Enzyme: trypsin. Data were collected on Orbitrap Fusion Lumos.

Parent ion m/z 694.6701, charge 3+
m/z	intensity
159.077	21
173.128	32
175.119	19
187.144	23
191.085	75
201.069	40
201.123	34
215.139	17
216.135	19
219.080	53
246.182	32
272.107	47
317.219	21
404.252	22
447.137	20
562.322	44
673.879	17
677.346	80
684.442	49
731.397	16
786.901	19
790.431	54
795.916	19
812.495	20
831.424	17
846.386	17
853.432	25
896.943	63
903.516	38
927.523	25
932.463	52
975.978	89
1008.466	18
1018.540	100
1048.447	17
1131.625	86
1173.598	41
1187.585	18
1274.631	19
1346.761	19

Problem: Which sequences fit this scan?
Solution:
#1 MSASDEDSKIDLLDSASAVK (firm, 99%)

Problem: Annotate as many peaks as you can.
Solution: [(246.18, "y2"), (317.22, "y3"), (404.25, "y4"), (562.32, "y6"), (677.35, "y7"), (790.43, "y8"), (903.52, "y9"), (1018.54, "y10"), (1131.63, "y11"), (1346.76, "y13"), (673.88, "y13^2"), (731.40, "y14^2"), (795.92, "y15^2"), (853.43, "y16^2"), (896.94, "y17^2"), (932.46, "y18^2"), (975.98, "y19^2"), (219.08, "b2"), (201.07, "b2-H2O"), (272.11, "b3-H2O"), (191.09, "a2"), (159.08, "int(SA)"), (216.14, "int(SK)"), (447.14, "int(SDED)")]